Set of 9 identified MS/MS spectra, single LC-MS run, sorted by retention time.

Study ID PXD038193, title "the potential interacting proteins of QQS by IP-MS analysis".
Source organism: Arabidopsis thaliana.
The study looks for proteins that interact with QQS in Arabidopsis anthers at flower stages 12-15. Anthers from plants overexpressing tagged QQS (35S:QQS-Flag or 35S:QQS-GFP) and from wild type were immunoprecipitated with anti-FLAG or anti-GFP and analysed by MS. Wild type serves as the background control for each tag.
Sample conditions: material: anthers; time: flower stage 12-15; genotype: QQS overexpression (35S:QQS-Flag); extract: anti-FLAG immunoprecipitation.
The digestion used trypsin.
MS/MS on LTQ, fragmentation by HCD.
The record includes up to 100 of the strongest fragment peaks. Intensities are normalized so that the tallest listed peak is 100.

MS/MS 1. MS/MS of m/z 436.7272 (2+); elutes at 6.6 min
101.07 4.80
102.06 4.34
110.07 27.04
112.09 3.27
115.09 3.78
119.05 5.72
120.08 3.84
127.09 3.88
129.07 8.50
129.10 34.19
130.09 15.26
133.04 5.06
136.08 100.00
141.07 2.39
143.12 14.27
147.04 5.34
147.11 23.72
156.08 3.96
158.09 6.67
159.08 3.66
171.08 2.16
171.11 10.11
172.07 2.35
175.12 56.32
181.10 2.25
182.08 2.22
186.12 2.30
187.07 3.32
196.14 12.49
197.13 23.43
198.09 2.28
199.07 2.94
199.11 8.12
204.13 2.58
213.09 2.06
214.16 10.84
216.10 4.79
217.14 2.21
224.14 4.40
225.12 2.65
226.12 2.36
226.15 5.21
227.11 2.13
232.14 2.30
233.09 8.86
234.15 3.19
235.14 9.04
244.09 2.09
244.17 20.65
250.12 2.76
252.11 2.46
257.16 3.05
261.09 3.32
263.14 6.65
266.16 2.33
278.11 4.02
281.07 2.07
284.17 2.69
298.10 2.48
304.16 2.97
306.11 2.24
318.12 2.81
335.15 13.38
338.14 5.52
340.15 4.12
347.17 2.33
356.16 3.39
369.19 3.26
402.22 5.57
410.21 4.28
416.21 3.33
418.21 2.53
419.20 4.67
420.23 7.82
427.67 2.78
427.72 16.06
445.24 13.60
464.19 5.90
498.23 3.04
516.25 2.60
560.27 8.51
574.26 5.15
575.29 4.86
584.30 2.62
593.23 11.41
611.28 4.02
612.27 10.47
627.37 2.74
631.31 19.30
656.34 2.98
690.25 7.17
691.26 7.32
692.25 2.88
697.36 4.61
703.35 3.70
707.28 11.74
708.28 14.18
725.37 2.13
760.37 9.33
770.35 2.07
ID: QIADSNPK (almost certain, 99%)
Mods: none | Molecular formula: C36H61N11O14 | Observed mass: 871.440 Da
Interpreted peaks: {"101.07": "a1", "129.10": "y1-H2O", "130.09": "y1-NH3", "147.11": "y1", "214.16": "a2", "224.14": "b2-H2O", "225.12": "b2-NH3", "226.15": "y2-H2O", "244.17": "y2", "410.21": "b4-H2O", "427.72": "precursor-H2O++", "445.24": "y4", "560.27": "y5", "611.28": "b6-H2O", "631.31": "y6"}

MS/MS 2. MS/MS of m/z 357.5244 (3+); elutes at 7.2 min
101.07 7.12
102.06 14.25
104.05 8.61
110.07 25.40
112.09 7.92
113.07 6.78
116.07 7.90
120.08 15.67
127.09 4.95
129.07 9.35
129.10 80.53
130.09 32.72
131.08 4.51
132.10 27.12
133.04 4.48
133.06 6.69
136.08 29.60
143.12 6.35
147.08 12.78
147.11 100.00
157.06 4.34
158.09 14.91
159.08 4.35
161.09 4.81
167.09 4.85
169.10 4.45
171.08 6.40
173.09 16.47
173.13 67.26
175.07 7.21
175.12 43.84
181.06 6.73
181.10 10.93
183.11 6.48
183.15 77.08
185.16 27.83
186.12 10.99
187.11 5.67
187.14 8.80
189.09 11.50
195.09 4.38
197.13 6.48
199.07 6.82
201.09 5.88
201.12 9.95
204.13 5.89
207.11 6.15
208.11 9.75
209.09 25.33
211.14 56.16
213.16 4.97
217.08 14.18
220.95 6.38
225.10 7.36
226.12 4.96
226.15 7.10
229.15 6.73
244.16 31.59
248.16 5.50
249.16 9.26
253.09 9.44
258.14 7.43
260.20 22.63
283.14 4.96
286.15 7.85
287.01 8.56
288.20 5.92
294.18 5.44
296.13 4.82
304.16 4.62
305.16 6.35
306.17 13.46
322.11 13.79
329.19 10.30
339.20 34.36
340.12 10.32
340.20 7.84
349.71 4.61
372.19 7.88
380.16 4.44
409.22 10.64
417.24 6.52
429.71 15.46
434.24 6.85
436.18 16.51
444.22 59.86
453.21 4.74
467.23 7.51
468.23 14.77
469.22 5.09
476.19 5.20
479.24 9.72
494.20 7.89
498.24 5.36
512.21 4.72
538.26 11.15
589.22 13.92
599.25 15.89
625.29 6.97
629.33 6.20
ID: LVDNGKPGDR (highly likely, 90%)
Mods: none | Molecular formula: C44H75N15O16 | Observed mass: 1069.551 Da
Interpreted peaks: {"112.09": "imm. R-NH3", "158.09": "y1-NH3", "175.12": "y1", "185.16": "a2", "213.16": "b2", "306.17": "y6-H2O++", "372.19": "y7++", "429.71": "y8++", "444.22": "y4", "479.24": "y9++", "629.33": "y6"}

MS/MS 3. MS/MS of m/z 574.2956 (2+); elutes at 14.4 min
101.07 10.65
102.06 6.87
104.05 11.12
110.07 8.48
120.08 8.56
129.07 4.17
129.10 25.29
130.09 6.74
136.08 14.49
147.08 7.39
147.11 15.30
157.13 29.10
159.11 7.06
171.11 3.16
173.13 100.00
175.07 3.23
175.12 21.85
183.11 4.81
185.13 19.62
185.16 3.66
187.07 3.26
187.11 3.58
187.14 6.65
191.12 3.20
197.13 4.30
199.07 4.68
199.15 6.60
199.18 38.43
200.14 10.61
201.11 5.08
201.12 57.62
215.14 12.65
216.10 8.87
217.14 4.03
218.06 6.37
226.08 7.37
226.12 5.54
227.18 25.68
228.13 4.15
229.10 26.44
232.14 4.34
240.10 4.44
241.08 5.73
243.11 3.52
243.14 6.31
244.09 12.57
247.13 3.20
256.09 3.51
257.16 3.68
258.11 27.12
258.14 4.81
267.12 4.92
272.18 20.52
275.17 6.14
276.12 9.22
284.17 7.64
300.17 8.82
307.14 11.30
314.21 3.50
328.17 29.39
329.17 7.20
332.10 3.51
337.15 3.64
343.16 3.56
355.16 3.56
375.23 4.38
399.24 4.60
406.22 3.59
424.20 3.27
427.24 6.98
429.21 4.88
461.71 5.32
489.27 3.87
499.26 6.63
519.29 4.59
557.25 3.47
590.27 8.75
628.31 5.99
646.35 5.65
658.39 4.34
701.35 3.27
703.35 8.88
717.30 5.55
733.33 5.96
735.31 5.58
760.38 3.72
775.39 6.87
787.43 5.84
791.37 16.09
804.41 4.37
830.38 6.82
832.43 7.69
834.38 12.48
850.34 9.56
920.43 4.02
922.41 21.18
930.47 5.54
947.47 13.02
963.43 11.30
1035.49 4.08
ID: TVITDENKEV (almost certain, 99%)
Mods: none | Molecular formula: C48H82N12O20 | Observed mass: 1146.577 Da
Interpreted peaks: {"102.06": "imm. E", "173.13": "a2", "183.11": "b2-H2O", "201.12": "b2", "247.13": "y2", "314.21": "b3", "375.23": "y3", "489.27": "y4", "733.33": "y6", "834.38": "y7", "947.47": "y8"}

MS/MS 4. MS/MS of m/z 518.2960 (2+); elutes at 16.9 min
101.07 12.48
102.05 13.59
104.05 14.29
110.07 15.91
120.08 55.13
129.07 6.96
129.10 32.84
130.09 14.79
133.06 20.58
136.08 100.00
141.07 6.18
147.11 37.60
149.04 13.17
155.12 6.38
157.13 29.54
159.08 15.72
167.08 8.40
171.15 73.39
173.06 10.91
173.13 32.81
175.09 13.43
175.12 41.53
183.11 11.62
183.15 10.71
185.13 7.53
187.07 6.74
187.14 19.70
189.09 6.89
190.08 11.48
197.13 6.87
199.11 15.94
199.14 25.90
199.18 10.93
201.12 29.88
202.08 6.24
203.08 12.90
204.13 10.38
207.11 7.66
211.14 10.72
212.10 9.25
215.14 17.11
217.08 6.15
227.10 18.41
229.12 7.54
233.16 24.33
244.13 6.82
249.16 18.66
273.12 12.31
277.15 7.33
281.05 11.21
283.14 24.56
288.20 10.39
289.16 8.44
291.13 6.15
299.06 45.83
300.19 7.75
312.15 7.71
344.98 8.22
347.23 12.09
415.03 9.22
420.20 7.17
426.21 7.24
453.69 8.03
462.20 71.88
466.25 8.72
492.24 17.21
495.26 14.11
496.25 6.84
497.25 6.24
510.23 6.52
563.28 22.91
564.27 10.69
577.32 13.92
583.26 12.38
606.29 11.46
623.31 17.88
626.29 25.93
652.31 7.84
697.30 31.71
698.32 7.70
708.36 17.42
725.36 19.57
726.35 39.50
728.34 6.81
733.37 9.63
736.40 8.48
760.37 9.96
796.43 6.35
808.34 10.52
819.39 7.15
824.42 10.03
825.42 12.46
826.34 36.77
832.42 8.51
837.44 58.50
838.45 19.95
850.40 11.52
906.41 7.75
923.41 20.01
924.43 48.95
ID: VVTIQGYQK (almost certain, 99%)
Mods: none | Molecular formula: C47H78N12O14 | Observed mass: 1034.577 Da
Interpreted peaks: {"101.07": "imm. Q", "129.10": "y1-H2O", "130.09": "y1-NH3", "136.08": "imm. Y", "147.11": "y1", "171.15": "a2", "199.14": "b2", "300.19": "b3", "495.26": "y4", "606.29": "y5-NH3", "623.31": "y5", "736.40": "y6", "837.44": "y7"}

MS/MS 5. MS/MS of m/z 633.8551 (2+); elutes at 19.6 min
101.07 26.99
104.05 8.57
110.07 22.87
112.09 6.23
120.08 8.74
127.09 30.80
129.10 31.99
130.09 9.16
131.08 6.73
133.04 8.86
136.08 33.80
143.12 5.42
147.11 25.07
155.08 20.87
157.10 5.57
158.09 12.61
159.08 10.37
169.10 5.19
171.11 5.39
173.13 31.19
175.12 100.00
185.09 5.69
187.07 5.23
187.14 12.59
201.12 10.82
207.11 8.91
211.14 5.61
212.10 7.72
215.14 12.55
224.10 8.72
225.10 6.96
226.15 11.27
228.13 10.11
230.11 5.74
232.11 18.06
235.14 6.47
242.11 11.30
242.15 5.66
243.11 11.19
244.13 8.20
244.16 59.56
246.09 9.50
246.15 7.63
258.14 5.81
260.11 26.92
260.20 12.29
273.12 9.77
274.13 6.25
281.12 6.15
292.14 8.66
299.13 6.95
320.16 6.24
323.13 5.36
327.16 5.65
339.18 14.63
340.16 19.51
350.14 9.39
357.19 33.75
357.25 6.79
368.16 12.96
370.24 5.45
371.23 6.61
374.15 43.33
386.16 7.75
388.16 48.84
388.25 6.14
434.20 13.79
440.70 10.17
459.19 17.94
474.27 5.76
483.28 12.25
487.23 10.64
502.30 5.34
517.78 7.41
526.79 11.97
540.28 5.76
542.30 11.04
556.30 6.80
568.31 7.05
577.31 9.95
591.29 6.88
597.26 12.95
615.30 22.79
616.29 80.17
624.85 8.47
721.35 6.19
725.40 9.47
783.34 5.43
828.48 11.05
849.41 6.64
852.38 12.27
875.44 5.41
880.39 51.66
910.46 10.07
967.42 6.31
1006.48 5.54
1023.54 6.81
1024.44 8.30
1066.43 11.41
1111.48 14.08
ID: ITSHTLQELPK (almost certain, 99%)
Mods: none | Molecular formula: C56H95N15O18 | Observed mass: 1265.696 Da
Interpreted peaks: {"101.07": "imm. Q", "110.07": "imm. H", "129.10": "y1-H2O", "130.09": "y1-NH3", "147.11": "y1", "187.14": "a2", "215.14": "b2", "226.15": "y2-H2O", "244.16": "y2", "357.25": "y3", "474.27": "y8-H2O++", "483.28": "y8++", "517.78": "y9-H2O++", "526.79": "y9++", "540.28": "b5", "568.31": "y10-H2O++", "577.31": "y10++", "624.85": "precursor-H2O++", "828.48": "y7", "910.46": "b8", "1023.54": "b9"}
Probable second peptide in the scan: GPSGSPWYGSDR, charge 2, m/z 633.28; its peaks: b2 155.08, y1 175.12, b3 242.11, b4 299.13, y4 434.20, y5 597.26, y6 783.34, y7 880.39, y8 967.42, y9 1024.44, y10 1111.48

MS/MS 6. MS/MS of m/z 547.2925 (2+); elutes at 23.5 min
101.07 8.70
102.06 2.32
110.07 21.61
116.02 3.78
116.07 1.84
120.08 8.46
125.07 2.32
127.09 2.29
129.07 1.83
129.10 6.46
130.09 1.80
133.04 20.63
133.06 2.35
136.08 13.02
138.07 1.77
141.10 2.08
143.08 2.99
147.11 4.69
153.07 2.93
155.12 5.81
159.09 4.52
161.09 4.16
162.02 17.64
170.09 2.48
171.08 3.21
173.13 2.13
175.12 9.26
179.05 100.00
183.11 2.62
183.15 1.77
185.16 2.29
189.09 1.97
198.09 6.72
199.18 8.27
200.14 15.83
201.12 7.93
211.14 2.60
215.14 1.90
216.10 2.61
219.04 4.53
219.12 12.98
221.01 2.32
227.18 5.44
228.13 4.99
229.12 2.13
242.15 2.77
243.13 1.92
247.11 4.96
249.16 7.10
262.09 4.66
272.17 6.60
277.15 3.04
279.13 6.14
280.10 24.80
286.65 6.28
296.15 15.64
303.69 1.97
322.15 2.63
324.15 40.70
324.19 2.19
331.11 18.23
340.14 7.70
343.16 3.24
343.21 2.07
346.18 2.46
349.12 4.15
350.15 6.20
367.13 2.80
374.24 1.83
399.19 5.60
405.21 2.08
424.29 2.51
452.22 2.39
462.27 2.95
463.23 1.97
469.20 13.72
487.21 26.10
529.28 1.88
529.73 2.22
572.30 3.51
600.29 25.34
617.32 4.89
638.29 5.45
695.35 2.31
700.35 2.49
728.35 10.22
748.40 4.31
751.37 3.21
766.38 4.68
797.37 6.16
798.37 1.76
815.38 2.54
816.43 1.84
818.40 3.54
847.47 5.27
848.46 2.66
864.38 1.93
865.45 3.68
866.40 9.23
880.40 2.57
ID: M[+15.9949]VVGSMVGGIK (highly likely, 90%)
Mods: oxidation on M1 | Molecular formula: C46H84N12O14S2 | Observed mass: 1092.570 Da
Interpreted peaks: {"129.10": "y1-H2O", "130.09": "y1-NH3", "147.11": "y1", "183.11": "b2-CH4SO", "219.12": "a2", "247.11": "b2", "346.18": "b3", "374.24": "y4", "748.40": "y8", "847.47": "y9"}

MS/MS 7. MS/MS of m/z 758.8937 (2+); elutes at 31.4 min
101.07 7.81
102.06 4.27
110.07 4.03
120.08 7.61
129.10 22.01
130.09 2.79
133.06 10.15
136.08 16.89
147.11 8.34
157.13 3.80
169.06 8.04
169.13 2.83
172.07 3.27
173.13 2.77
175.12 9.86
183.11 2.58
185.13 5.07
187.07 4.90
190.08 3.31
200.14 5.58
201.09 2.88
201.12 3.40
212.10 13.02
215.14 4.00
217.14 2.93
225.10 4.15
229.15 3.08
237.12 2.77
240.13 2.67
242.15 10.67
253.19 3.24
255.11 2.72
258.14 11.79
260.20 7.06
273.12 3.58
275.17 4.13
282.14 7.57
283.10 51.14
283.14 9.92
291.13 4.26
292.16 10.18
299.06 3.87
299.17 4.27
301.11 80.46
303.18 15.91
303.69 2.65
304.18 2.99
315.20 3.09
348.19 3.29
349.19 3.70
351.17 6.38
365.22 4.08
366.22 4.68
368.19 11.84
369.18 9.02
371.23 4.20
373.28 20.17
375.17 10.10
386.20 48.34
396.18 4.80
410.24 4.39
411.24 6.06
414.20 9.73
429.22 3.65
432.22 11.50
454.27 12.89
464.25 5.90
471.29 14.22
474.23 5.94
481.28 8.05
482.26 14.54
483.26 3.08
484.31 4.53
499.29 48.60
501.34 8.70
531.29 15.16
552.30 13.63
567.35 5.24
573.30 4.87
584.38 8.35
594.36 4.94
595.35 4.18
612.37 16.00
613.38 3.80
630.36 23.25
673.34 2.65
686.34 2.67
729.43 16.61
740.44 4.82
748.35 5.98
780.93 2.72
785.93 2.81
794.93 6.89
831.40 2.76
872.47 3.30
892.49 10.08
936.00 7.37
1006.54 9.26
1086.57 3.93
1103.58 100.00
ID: EGNLPNYVVVEQR (almost certain, 99%)
Mods: none | Molecular formula: C66H105N19O22 | Observed mass: 1515.773 Da
Interpreted peaks: {"101.07": "imm. Q", "102.06": "a1", "136.08": "imm. Y", "169.06": "b2-H2O", "172.07": "int. GN", "175.12": "y1", "187.07": "b2", "212.10": "int. PN", "273.12": "a3", "283.10": "b3-H2O", "301.11": "b3", "303.18": "y2", "365.22": "y6++", "375.17": "int. PNY", "386.20": "a4", "396.18": "b4-H2O", "414.20": "b4", "432.22": "y3", "474.23": "int. PNYV", "531.29": "y4", "552.30": "y9++", "573.30": "int. PNYVV", "630.36": "y5", "729.43": "y6", "892.49": "y7", "1006.54": "y8", "1086.57": "y9-NH3", "1103.58": "y9"}

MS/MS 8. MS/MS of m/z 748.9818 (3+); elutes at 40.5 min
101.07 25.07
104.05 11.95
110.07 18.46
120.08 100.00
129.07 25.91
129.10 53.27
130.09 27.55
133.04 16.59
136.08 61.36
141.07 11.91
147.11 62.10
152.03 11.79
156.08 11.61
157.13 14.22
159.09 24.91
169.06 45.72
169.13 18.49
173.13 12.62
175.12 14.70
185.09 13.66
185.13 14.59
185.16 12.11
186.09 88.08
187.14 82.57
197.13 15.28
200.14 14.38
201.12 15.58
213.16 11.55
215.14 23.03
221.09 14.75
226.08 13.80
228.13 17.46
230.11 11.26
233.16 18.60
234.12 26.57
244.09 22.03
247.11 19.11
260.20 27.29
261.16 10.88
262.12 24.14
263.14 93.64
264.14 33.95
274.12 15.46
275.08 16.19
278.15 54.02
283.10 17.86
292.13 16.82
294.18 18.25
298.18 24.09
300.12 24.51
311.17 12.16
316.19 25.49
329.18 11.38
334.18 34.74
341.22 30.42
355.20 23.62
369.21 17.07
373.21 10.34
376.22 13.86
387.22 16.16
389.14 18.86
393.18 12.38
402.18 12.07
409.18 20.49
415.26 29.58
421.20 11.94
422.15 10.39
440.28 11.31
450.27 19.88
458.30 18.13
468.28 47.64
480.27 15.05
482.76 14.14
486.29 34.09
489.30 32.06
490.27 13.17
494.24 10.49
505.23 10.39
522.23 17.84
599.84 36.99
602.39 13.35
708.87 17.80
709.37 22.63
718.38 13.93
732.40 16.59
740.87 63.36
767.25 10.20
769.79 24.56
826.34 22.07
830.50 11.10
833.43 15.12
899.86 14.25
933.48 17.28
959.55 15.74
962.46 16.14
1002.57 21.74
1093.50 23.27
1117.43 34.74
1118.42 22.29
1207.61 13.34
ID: GQNFFIC[+57.0215]NFPNHC[+57.0215]ESDMK (highly likely, 90%)
Mods: carbamidomethylation on C7 and carbamidomethylation on C13 | Molecular formula: C96H137N27O30S3 | Observed mass: 2243.924 Da
Interpreted peaks: {"101.07": "imm. Q", "104.05": "imm. M", "110.07": "imm. H", "120.08": "imm. F", "129.10": "y1-H2O", "130.09": "y1-NH3", "133.04": "imm. C(cam)", "147.11": "y1", "169.06": "b2-NH3", "186.09": "b2", "278.15": "y2", "283.10": "b3-NH3", "393.18": "y3", "409.18": "int. NFF", "422.15": "int. C[+57.0215]NF", "769.79": "y12++", "826.34": "y13++", "899.86": "y14++", "1117.43": "y9"}

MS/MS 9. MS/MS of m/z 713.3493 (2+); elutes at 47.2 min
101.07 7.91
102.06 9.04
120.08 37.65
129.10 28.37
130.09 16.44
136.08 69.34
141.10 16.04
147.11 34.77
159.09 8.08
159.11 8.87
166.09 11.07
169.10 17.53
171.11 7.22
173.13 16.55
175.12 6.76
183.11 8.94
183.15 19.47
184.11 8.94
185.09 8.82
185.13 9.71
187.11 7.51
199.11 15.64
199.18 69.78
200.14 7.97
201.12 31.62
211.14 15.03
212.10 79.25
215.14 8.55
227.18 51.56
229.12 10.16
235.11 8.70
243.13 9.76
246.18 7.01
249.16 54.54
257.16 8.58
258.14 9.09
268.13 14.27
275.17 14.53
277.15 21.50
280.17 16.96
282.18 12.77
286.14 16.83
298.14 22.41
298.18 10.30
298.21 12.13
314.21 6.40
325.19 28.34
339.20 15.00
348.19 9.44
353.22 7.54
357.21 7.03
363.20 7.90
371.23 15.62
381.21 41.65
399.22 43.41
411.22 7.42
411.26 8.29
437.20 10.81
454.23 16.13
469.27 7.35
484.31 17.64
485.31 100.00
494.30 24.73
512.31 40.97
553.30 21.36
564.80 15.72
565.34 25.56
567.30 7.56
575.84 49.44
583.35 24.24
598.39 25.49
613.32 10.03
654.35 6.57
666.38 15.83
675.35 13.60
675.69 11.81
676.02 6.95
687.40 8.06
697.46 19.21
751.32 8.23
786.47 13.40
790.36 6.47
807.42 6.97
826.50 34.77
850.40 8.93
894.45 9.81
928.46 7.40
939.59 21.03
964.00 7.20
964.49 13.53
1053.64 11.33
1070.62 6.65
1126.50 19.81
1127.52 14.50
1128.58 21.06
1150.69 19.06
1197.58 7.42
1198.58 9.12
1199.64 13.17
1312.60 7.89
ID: ISVSEDDISFWK (highly likely, 90%)
Mods: none | Molecular formula: C65H96N14O22 | Observed mass: 1424.684 Da
Interpreted peaks: {"102.06": "imm. E", "120.08": "imm. F", "129.10": "y1-H2O", "130.09": "y1-NH3", "147.11": "y1", "159.09": "imm. W", "173.13": "a2", "183.11": "b2-H2O", "201.12": "b2", "282.18": "b3-H2O", "567.30": "y4", "1126.50": "y9", "1312.60": "y11"}
Probable second peptide in the scan: IYPNIEVIPIQK, charge 2, m/z 713.92; its peaks: y2 275.17, b2 277.15, y4 485.31, y5 598.39, y6 697.46, y7 826.50, y8 939.59, y10 1150.69